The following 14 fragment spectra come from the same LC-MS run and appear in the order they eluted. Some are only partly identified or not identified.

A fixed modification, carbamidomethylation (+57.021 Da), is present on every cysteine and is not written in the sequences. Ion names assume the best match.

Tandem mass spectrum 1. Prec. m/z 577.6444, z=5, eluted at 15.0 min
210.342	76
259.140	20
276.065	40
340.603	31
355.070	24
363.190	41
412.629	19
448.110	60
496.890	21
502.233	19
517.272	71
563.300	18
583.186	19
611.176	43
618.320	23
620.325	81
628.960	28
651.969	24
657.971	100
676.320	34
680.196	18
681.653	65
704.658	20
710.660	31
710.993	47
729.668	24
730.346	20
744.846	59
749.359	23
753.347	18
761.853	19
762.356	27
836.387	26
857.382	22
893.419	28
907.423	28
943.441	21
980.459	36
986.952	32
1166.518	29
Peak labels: y3 = 363.190 | y5 = 563.300 | y6 = 620.325 | y7 = 749.359 | y9 = 893.419 | y10 = 980.459 | y12 = 1166.518 | y14^2+ = 676.320 | y15^2+ = 744.846 | y18^2+ = 907.423 | y19^3+ = 628.960 | y20^3+ = 657.971 | y21^3+ = 681.653 | y22^3+ = 710.660 | y23^3+ = 729.668 | b2 = 276.065 | b4 = 448.110 | b5 = 611.176 | b6-H2O = 680.196 | y22^3+ isotope = 710.993
Potential peptides:
1. CDN[Deamidated]GYSGSASATSHHGKGESGSEGSLSEK, probability 0.90

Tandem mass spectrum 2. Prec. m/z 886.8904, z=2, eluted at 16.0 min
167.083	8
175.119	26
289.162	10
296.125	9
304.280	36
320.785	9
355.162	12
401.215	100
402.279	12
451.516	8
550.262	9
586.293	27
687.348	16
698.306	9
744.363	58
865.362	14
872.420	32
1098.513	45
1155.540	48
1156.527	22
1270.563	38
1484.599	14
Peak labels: y1 = 175.119 | y3 = 401.215 | y5 = 586.293 | y6 = 687.348 | y7 = 744.363 | y8 = 872.420 | y10 = 1098.513 | y11 = 1155.540 | y12 = 1270.563 | internal-PEQ = 355.162
Potential peptides:
1. ETTGNN[Deamidated]GPEQGTGQPER, probability 0.90

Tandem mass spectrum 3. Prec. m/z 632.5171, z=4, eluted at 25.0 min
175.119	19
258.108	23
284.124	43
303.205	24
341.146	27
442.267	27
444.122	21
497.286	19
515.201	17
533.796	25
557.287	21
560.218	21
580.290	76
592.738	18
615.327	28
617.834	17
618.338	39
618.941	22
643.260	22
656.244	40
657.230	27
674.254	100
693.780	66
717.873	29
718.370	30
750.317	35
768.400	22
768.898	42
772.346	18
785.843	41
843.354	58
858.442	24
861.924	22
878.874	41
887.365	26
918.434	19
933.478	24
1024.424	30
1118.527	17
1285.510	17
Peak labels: y3 = 303.205 | y5 = 497.286 | y7 = 772.346 | y8 = 887.365 | y9 = 1024.424 | y10^2+ = 592.738 | y11 = 1285.510 | y11^2+ = 643.260 | y12^2+ = 693.780 | y13^2+ = 750.317 | y14^2+ = 785.843 | y15^2+ = 843.354 | y16^2+ = 878.874 | b5 = 560.218 | b7 = 674.254 | b4-NH3 = 444.122 | b7-H2O = 656.244 | b7-NH3 = 657.230 | internal-ADA = 258.108 | internal-PAD = 284.124 | internal-GPAD = 341.146
Potential peptides:
1. QCN[Deamidated]GVGGPADALTTCHDCDGHGVK, probability 0.98

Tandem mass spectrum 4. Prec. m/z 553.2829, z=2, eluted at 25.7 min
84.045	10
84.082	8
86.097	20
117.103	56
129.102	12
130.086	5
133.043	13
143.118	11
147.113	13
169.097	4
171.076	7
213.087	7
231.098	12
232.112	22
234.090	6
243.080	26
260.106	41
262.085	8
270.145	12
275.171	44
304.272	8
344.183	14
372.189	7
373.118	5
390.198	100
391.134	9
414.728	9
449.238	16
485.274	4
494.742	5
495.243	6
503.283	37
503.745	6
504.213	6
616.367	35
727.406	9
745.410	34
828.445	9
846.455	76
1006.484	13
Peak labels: y1 = 147.113 | y3 = 275.171 | y4 = 390.198 | y5 = 503.283 | y6 = 616.367 | y7 = 745.410 | y8 = 846.455 | y9 = 1006.484 | y9^2+ = 503.745 | b2 = 260.106 | y1-H2O = 129.102 | y1-NH3 = 130.086 | y4-H2O = 372.189 | y8-H2O = 828.445 | y8-H2O^2+ = 414.728 | y9-H2O^2+ = 494.742 | a2 = 232.112 | internal-TE-H2O = 213.087 | internal-TE = 231.098 | internal-CT-CO = 234.090 | internal-CT = 262.085 | internal-TEL = 344.183 | internal-CTEL = 504.213 | immonium E-H2O = 84.045 | immonium K-NH3 = 84.082 | immonium L/I = 86.097 | immonium C(cam) = 133.043 | y9-H2O^2+ isotope = 495.243
Potential peptides:
1. VCTELIN[Deamidated]GAK, probability 0.99

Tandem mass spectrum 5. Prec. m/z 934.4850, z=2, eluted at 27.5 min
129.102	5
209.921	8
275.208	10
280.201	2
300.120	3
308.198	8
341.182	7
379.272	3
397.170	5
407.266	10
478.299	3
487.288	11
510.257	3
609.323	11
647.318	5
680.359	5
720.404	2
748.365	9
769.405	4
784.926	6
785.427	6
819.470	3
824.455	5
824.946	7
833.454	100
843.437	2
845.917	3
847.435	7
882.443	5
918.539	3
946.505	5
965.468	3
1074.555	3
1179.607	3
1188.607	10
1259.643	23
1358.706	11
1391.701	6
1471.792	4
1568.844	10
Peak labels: y2 = 275.208 | y4 = 487.288 | y5 = 647.318 | y6 = 748.365 | y7 = 847.435 | y8 = 946.505 | y9 = 1074.555 | y10 = 1188.607 | y11 = 1259.643 | y12 = 1358.706 | y13 = 1471.792 | y14 = 1568.844 | y14^2+ = 784.926 | y15^2+ = 833.454 | b3 = 300.120 | b4 = 397.170 | b5 = 510.257 | b6 = 609.323 | b7 = 680.359 | y1-H2O = 129.102 | y15-H2O^2+ = 824.455 | y15-NH3^2+ = 824.946 | internal-PPL = 308.198 | internal-PDK = 341.182 | internal-PPLV = 407.266 | internal-PPLVA = 478.299 | y14^2+ isotope = 785.427
Potential peptides:
1. SDPPLVANQVVTCPDKK, probability 0.99

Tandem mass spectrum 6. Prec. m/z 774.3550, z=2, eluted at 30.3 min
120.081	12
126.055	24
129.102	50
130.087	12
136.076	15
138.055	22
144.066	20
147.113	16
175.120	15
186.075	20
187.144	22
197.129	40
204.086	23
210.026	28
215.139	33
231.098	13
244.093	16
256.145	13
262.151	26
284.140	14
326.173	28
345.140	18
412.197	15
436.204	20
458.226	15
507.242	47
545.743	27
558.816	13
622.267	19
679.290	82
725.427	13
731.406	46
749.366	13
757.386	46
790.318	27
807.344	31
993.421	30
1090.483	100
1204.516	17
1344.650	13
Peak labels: y1 = 147.113 | y4 = 436.204 | y5 = 507.242 | y6 = 622.267 | y7 = 679.290 | y8 = 807.344 | y9 = 993.421 | y10 = 1090.483 | y10^2+ = 545.743 | y11 = 1204.516 | b2 = 215.139 | b4 = 458.226 | y1-H2O = 129.102 | y1-NH3 = 130.087 | y8-NH3 = 790.318 | b2-H2O = 197.129 | b3-H2O = 326.173 | a2 = 187.144 | internal-TE = 231.098 | internal-EN = 244.093 | internal-PW-CO = 256.145 | internal-PW = 284.140 | internal-TEN = 345.140 | internal-PWQ = 412.197
Potential peptides:
1. LTENPWQGN[Deamidated]ASSDK, probability 0.99

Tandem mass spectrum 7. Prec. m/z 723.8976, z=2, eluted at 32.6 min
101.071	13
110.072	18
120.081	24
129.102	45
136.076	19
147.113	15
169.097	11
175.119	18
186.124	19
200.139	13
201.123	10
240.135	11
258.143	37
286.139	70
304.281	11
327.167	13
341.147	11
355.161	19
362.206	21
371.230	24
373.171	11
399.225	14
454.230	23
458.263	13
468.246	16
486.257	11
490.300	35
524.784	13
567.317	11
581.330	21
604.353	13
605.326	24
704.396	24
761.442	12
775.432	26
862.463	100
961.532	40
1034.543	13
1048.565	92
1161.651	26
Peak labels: y1 = 147.113 | y4 = 362.206 | y5 = 490.300 | y6 = 605.326 | y7 = 704.396 | y8 = 775.432 | y9 = 862.463 | y10 = 961.532 | y11 = 1048.565 | y11^2+ = 524.784 | y12 = 1161.651 | y12^2+ = 581.330 | b3 = 286.139 | b4 = 399.225 | b5 = 486.257 | y1-H2O = 129.102 | y2-H2O = 186.124 | b5-H2O = 468.246 | b6-H2O = 567.317 | a3 = 258.143 | a4 = 371.230 | a5 = 458.263 | internal-LS = 201.123 | internal-SAVD = 373.171
Potential peptides:
1. N[Deamidated]GILSVSAVDKGTGK, probability 0.98

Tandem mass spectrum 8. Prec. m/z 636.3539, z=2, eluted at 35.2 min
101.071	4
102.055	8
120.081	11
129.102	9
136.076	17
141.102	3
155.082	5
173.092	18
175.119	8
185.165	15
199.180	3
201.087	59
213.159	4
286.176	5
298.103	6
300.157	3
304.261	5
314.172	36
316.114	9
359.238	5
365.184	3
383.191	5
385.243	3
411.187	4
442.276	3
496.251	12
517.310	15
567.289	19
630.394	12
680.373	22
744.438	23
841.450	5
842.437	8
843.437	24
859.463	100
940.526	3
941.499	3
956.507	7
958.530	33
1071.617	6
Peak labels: y1 = 175.119 | y3 = 359.238 | y5 = 517.310 | y6 = 630.394 | y7 = 744.438 | y8 = 859.463 | y9 = 958.530 | y10 = 1071.617 | b2 = 201.087 | b3 = 314.172 | y4-H2O = 442.276 | y8-H2O = 841.450 | y8-NH3 = 842.437 | y9-H2O = 940.526 | y9-NH3 = 941.499 | a2 = 173.092 | a3 = 286.176 | internal-LV-CO = 185.165 | internal-LV = 213.159 | internal-LGTI = 385.243 | immonium E = 102.055
Potential peptides:
1. AELVN[Deamidated]NLGTIAR, probability 0.98

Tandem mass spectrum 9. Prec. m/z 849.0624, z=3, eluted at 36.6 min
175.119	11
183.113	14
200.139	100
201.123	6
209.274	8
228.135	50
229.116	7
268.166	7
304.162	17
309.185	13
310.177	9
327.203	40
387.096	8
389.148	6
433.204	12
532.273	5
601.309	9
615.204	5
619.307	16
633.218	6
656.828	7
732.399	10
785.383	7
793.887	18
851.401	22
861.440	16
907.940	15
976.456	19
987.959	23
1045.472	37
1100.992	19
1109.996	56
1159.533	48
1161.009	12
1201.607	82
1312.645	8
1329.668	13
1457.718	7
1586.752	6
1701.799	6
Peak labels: y1 = 175.119 | y2 = 304.162 | y3 = 433.204 | y4 = 532.273 | y5 = 619.307 | y6 = 732.399 | y7 = 861.440 | y8 = 976.456 | y10 = 1201.607 | y10^2+ = 601.309 | y11 = 1329.668 | y12 = 1457.718 | y13 = 1586.752 | y13^2+ = 793.887 | y14 = 1701.799 | y14^2+ = 851.401 | y15^2+ = 907.940 | y16^2+ = 987.959 | y17^2+ = 1045.472 | y18^2+ = 1109.996 | y19^2+ = 1159.533 | b2 = 228.135 | b3 = 327.203 | y11-NH3 = 1312.645 | y11-NH3^2+ = 656.828 | y13-NH3^2+ = 785.383 | y18-H2O^2+ = 1100.992 | b3-NH3 = 310.177 | a2 = 200.139 | internal-LS-H2O = 183.113 | internal-LS = 201.123 | internal-N[Deamidated]CL = 389.148
Potential peptides:
1. NLVEN[Deamidated]CLDEQQPKDELSVEER, probability 0.99

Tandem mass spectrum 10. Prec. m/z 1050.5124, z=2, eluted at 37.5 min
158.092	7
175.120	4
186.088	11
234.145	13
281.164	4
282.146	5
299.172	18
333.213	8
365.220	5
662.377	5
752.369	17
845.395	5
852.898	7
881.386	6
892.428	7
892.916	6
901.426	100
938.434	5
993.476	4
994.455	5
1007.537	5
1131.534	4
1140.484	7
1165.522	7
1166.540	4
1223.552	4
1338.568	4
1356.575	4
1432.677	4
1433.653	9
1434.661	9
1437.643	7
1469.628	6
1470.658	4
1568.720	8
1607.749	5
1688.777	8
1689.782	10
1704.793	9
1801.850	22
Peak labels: y2 = 234.145 | y3 = 333.213 | y6 = 662.377 | y9 = 993.476 | y11 = 1165.522 | y14 = 1437.643 | y16 = 1607.749 | y17 = 1704.793 | y17^2+ = 852.898 | y18 = 1801.850 | y18^2+ = 901.426 | b2 = 186.088 | b3 = 299.172 | y18-H2O^2+ = 892.428 | y18-NH3^2+ = 892.916 | b3-H2O = 281.164 | b3-NH3 = 282.146 | a2 = 158.092 | internal-LPPG = 365.220
Potential peptides:
1. NALPPGLGSQN[Deamidated]GESDESLVSK, probability 0.85

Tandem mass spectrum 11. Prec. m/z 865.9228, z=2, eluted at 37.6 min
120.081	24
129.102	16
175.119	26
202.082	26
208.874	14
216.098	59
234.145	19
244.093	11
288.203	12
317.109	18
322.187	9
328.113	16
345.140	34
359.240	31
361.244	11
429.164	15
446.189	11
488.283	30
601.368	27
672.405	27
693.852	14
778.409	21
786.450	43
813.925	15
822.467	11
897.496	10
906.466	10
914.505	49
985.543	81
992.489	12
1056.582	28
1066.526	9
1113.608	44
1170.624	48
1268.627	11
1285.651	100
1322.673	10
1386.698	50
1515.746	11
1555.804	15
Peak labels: y1 = 175.119 | y2 = 288.203 | y3 = 359.240 | y4 = 488.283 | y5 = 601.368 | y6 = 672.405 | y7 = 786.450 | y8 = 914.505 | y9 = 985.543 | y10 = 1056.582 | y11 = 1113.608 | y12 = 1170.624 | y13 = 1285.651 | y14 = 1386.698 | y14^2+ = 693.852 | y15 = 1515.746 | b2 = 216.098 | b3 = 345.140 | b4 = 446.189 | y13-NH3 = 1268.627 | b3-NH3 = 328.113 | b4-NH3 = 429.164 | internal-NE = 244.093
Potential peptides:
1. TNETN[Deamidated]GGAAQNALEALR, probability 0.99

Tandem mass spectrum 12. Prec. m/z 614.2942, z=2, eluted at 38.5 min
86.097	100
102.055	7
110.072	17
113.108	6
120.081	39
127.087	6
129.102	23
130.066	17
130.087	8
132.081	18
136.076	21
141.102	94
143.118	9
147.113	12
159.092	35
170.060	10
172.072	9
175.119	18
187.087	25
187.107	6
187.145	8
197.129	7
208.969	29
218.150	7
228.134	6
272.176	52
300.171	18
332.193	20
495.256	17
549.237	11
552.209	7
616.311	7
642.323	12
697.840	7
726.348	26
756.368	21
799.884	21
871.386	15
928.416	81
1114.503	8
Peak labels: y1 = 147.113 | y2 = 218.150 | y3 = 332.193 | y4 = 495.256 | y5 = 642.323 | y6 = 756.368 | y8 = 928.416 | y9 = 1114.503 | b2 = 300.171 | y1-H2O = 129.102 | y1-NH3 = 130.087 | y9-NH3^2+ = 549.237 | a2 = 272.176 | immonium L/I = 86.097 | immonium F = 120.081 | immonium Y = 136.076 | immonium W = 159.092
Potential peptides:
1. LWGN[Deamidated]NFYNAK, probability 0.98

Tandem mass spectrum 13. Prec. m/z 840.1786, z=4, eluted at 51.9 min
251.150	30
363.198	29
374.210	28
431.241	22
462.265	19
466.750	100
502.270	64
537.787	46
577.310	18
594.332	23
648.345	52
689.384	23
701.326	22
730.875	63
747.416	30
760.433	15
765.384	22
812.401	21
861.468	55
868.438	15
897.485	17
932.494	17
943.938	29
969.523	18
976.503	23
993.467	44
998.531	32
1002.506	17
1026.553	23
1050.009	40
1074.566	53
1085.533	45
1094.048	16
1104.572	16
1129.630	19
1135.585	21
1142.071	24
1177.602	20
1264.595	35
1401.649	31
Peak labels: y3 = 363.198 | y4 = 462.265 | y6 = 689.384 | y7 = 760.433 | y9 = 976.503 | y10 = 1104.572 | y11 = 1264.595 | y12 = 1401.649 | y12^2+ = 701.326 | y16^2+ = 943.938 | y17^2+ = 993.467 | y18^2+ = 1050.009 | y19^2+ = 1085.533 | y20^2+ = 1142.071 | y21^2+ = 1177.602 | b2 = 251.150 | b6 = 577.310 | b7 = 648.345 | b8 = 747.416 | b8^2+ = 374.210 | b9 = 861.468 | b10 = 932.494 | b10^2+ = 466.750 | b11^2+ = 502.270 | b12 = 1074.566 | b12^2+ = 537.787 | b13^2+ = 594.332 | b20-H2O^2+ = 969.523
Potential peptides:
1. HLPSAAAVNAAALALVDELQHCQDTANLVSTR picked at isotope +1, probability 0.99

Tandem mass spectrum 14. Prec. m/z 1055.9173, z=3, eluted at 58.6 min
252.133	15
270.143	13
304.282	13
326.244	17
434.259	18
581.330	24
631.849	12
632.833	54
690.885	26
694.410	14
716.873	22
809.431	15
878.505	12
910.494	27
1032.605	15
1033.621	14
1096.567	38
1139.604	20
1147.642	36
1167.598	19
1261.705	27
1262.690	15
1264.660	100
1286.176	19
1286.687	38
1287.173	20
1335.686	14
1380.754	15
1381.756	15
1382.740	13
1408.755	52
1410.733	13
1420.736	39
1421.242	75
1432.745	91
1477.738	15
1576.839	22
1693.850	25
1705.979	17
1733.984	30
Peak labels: y4 = 434.259 | y5 = 581.330 | y6 = 694.410 | y7 = 809.431 | y8 = 910.494 | y9 = 1096.567 | y10 = 1167.598 | y11 = 1264.660 | y11^2+ = 632.833 | y12 = 1335.686 | y13 = 1432.745 | y13^2+ = 716.873 | y16 = 1693.850 | y24^2+ = 1286.176 | y27^2+ = 1420.736 | b3 = 326.244 | b17 = 1733.984 | internal-PTA-H2O = 252.133 | internal-PTA = 270.143 | y24^2+ isotope = 1286.687 | y27^2+ isotope = 1421.242
Potential peptides:
1. VILPTAPVRPVTLN[Deamidated]GGFPAPAWTDIFSLSK, probability 0.80

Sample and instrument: The specimen is from Toxoplasma gondii GT1. Tachyzoite lysates immunoprecipitated with anti-HA (Protein A beads); inputs urea/trypsin digested, IPs digested with iST kit (Trypsin/LysC); nanoLC C18 90 min gradient on Q Exactive HF, DDA top20 HCD. Recorded for this sample: material: tachyzoites. Protease for the digest: trypsin.